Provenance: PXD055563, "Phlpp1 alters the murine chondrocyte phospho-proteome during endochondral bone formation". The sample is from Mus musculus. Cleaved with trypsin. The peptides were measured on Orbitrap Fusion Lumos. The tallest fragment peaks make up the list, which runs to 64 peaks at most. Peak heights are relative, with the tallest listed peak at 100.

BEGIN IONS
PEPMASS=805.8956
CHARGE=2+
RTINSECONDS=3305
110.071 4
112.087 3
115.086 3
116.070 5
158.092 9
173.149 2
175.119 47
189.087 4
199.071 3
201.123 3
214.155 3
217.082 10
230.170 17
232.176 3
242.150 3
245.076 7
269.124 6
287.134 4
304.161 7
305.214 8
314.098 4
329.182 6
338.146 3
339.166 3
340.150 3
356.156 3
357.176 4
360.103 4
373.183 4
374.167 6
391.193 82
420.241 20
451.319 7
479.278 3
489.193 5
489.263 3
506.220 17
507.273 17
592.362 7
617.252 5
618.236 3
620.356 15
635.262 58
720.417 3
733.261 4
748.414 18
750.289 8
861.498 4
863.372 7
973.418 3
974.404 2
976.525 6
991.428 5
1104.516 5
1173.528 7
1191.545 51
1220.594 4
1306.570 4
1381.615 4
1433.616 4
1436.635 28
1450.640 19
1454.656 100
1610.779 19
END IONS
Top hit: (+304.21)-DSIQLDEDSER (high)
Mods: a TMTpro tag on the N-terminus; Explained intensity: 70%; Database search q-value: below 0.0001; Species: Mus musculus; Observed mass: 1609.777 Da; Order not shown by the fragments: none
Explained peaks:
m/z 175.119: y1 +R
m/z 304.161: y2 +E
m/z 391.193: y3 +S
m/z 506.220: y4 +D
m/z 635.262: y5 +E
m/z 750.289: y6 +D
m/z 863.372: y7 +L
m/z 991.428: y8 +Q
m/z 1104.516: y9 +I
m/z 1191.545: y10 +S
m/z 420.241: b1 +(+304.21)-D
m/z 507.273: b2 +S
m/z 620.356: b3 +I
m/z 748.414: b4 +Q
m/z 861.498: b5 +L
m/z 976.525: b6 +D
m/z 1220.594: b8 +ED
m/z 158.092: y1-NH3
m/z 287.134: y2-NH3
m/z 373.183: y3-H2O
m/z 374.167: y3-NH3
m/z 489.193: y4-NH3
m/z 617.252: y5-H2O
m/z 618.236: y5-NH3
m/z 733.261: y6-NH3
m/z 973.418: y8-H2O
m/z 974.404: y8-NH3
m/z 1173.528: y10-H2O
m/z 489.263: b2-H2O
m/z 479.278: a2
m/z 592.362: a3
m/z 720.417: a4
m/z 1610.779: parent
m/z 189.087: SE-CO internal
m/z 199.071: SE-H2O internal
m/z 201.123: SI internal
m/z 214.155: IQ-CO internal
m/z 217.082: SE internal
m/z 242.150: IQ internal
m/z 245.076: DE internal
m/z 329.182: SIQ internal
m/z 357.176: QLD internal
m/z 360.103: DED internal
m/z 112.087: immonium R-NH3
m/z 305.214: cleaved tag